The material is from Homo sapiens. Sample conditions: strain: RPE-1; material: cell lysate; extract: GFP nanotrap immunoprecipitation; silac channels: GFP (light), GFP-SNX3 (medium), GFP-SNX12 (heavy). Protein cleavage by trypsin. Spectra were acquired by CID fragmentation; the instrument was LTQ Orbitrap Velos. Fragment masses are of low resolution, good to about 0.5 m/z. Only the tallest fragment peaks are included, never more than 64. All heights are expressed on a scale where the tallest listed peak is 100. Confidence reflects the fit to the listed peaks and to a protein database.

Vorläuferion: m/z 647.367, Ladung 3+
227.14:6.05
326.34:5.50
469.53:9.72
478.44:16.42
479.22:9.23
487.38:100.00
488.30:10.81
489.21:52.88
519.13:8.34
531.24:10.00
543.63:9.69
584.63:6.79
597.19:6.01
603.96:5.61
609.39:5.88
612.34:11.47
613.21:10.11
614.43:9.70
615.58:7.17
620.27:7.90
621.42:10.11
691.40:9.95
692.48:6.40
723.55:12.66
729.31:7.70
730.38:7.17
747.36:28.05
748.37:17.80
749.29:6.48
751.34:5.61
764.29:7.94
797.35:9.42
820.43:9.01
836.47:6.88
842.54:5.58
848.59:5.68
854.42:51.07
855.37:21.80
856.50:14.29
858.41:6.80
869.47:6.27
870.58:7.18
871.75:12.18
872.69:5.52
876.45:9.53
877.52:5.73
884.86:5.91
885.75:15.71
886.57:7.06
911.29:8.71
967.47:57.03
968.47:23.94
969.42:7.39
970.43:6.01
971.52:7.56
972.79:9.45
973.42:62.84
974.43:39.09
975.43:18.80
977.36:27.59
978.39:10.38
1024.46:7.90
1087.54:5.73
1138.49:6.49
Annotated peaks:
- y4, 519.13
- y6 +VE, 747.36
- y7 +E, 876.45
- y8 +P, 973.42
- y8^2, 487.38
- y9^2 +I, 543.63
- y12^2 +PVY, 723.55
- y15^2 +STK[Label:13C(6)15N(2)], 885.75
- b7, 691.40
- b8 +Y, 854.42
- b9 +I, 967.47
- b11^2 +PE, 597.19
- y6-H2O, 729.31
- y7-H2O, 858.41
- y8-H2O^2, 478.44
- b8-H2O, 836.47
- y6 isotope, 748.37
- b8 isotope, 855.37
- y7 isotope, 877.52
- b9 isotope, 968.47
- y8 isotope, 974.43
Plausible peptides:
  GISTK[Label:13C(6)15N(2)]PVYIPEVELNHK[Label:13C(6)15N(2)], 99%
Modified residues: a heavy SILAC label on K5 and a heavy SILAC label on K17
Monoisotopic mass: 1939.0750 Da
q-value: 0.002
Source protein: E3 ubiquitin/ISG15 ligase TRIM25 (TRIM25, Q14258)
Location: 316-332
Stretches of unproven order: G1-I2, S3-K5, P6-V7, V12-E13, L14-K17